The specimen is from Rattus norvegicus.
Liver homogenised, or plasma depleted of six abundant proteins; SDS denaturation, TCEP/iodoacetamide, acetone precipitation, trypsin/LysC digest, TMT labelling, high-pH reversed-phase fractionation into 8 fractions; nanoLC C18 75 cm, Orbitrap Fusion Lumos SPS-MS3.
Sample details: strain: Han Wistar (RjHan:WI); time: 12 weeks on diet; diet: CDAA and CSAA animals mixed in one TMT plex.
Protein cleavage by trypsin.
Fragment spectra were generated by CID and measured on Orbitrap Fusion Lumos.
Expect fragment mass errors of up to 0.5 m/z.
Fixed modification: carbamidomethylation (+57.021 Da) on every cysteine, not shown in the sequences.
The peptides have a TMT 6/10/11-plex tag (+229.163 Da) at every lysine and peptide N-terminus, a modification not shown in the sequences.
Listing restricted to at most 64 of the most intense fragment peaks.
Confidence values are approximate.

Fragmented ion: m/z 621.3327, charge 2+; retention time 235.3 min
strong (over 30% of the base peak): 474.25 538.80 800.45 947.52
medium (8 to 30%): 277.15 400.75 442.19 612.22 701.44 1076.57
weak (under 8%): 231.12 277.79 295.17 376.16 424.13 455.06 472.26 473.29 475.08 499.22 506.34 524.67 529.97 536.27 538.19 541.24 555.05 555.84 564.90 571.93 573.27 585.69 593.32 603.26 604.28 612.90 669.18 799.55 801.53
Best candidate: ELTQVFEF - 0.99
Modified residues: only the fixed ones; Chemical formula: C56[13C]4H89N10[15N]O17; Theoretical neutral mass: 1240.6542 Da; Precursor mass error: -2.7 ppm; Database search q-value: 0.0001; Protein match: 3-alpha-hydroxysteroid dehydrogenase (Akr1c9, P23457); Observed mass: 1240.651 Da; Specificity: one end was not made by the enzyme; Residues the ladder does not order: E1-T3
Matched peaks:
y(2)-H2O	277.15
y(2)	295.17
y(3)	442.19
y(4)	541.24
b(3)	573.27
prec-H2O^2+	612.22
b(4)	701.44
b(5)	800.45
b(5) 13C	801.53
b(6)	947.52
b(7)	1076.57